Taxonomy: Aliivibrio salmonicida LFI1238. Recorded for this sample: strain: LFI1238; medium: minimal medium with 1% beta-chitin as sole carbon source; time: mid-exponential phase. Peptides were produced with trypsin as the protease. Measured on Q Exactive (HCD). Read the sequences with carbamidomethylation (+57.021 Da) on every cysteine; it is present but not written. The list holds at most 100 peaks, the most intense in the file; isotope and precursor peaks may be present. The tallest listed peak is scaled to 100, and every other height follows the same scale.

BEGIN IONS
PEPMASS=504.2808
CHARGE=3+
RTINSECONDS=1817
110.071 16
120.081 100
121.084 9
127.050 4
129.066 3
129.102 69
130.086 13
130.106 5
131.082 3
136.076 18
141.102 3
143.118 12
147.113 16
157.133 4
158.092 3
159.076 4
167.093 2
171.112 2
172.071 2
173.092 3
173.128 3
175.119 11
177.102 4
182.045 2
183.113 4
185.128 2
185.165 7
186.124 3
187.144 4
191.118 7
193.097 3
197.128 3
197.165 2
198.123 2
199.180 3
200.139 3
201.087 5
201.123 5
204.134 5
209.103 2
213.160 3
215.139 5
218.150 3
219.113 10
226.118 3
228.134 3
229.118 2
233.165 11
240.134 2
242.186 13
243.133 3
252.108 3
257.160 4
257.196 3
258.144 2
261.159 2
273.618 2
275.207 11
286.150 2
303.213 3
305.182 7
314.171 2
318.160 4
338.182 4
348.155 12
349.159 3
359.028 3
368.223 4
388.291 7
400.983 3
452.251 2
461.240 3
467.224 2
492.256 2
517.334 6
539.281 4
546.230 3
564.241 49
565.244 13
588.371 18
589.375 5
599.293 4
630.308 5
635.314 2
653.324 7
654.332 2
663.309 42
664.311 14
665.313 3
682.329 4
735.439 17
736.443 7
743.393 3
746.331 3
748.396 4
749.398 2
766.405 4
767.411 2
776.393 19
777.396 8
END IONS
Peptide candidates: {"ERYDVLFAELKK": "99%"}
Monoisotopic mass: 1509.8191 Da
Bond coverage: 9 of 11
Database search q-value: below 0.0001
Protein's organism: Aliivibrio salmonicida
Observed mass: 1509.821 Da
Labelled peaks: [(120.081, "imm. F"), (121.084, "imm. F isotope"), (129.102, "y1-H2O"), (130.086, "y1-NH3"), (130.106, "y1-H2O isotope"), (136.076, "imm. Y"), (147.113, "y1"), (173.092, "AE-CO internal"), (185.165, "VL-CO internal"), (191.118, "FA-CO internal"), (201.087, "AE internal"), (213.160, "VL internal"), (215.139, "EL-CO internal"), (219.113, "FA internal"), (233.165, "LF-CO internal"), (242.186, "LK internal"), (243.133, "EL internal"), (257.196, "y2-H2O"), (261.159, "LF internal"), (273.618, "b4-H2O++"), (275.207, "y2"), (286.150, "b2"), (314.171, "AEL internal"), (348.155, "FAE internal"), (349.159, "FAE internal isotope"), (368.223, "y6++"), (388.291, "y3"), (461.240, "LFAE internal"), (517.334, "y4"), (546.230, "b4-H2O"), (564.241, "b4"), (565.244, "b4 isotope"), (588.371, "y5"), (589.375, "y5 isotope"), (635.314, "a5"), (663.309, "b5"), (664.311, "b5 isotope"), (665.313, "b5 2nd isotope"), (735.439, "y6"), (736.443, "y6 isotope"), (748.396, "a6"), (749.398, "a6 isotope"), (776.393, "b6"), (777.396, "b6 isotope")]